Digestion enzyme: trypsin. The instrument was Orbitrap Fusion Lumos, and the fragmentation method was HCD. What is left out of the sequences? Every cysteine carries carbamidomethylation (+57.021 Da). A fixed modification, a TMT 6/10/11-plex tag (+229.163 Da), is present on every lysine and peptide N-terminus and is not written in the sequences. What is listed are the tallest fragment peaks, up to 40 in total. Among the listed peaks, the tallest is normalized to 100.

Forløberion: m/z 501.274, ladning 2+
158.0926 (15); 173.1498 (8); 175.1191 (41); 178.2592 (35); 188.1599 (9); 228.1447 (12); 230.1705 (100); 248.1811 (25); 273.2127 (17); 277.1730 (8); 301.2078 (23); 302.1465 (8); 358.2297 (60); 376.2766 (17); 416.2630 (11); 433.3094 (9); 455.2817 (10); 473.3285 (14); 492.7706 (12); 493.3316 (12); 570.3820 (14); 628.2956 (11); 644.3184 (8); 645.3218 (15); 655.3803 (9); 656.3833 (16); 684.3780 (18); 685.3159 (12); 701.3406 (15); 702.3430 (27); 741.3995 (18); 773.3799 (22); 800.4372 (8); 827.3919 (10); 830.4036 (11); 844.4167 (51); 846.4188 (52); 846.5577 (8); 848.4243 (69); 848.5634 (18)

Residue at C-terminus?
Arginine, written R.

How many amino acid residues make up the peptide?
It contains 8 residues.

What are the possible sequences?
AGPPMGSR
Confidence: near certain, 99%

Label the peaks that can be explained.
| m/z | ion |
|---|---|
| 175.1191 | y1+ |
| 644.3184 | y6+ |
| 701.3406 | y7+ |
| 301.2078 | b1+ |
| 358.2297 | b2+ |
| 455.2817 | b3+ |
| 158.0926 | y1-NH3+ |
| 302.1465 | y3-NH3+ |
| 273.2127 | a1+ |
| 230.1705 | cleaved tag |

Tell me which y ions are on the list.
y1, y6 and y7.

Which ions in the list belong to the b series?
b1, b2 and b3.

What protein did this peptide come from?
Eukaryotic translation initiation factor 4H (Eif4h, A0A8C2QC29), residues 176 to 183 (shared; other genes: 1).

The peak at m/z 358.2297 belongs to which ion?
The ion observed at m/z 358.2297 is b2+. It represents the first 2 residues (AG), charge 1+.